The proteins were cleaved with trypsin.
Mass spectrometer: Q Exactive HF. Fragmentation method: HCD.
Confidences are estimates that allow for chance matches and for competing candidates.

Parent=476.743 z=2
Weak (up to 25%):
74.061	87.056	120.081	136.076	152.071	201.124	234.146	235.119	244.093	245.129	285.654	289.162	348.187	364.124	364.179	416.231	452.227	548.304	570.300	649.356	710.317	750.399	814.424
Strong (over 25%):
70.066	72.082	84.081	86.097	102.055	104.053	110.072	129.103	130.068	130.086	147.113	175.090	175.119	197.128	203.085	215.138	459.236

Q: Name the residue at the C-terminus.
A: K (lysine).

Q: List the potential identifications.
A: MATTSLNSK
Match probability: 99%

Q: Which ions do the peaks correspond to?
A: 175.09 a2; 104.05 imm M; 86.10 imm L/I; 147.11 y1; 129.10 y1-H2O; 203.09 b2; 130.09 y1-NH3; 84.08 imm K-NH3; 234.15 y2; 548.30 y5; 750.40 y7; 74.06 imm T; 348.19 y3; 649.36 y6; 87.06 imm N

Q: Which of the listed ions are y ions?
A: y1, y2, y3, y5, y6 and y7.

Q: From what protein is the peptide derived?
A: T-complex protein 1 subunit delta (cct-4, P47208, Caenorhabditis elegans), residues 165 to 173.

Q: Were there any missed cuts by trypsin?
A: None were missed.

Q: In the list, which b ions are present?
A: b2.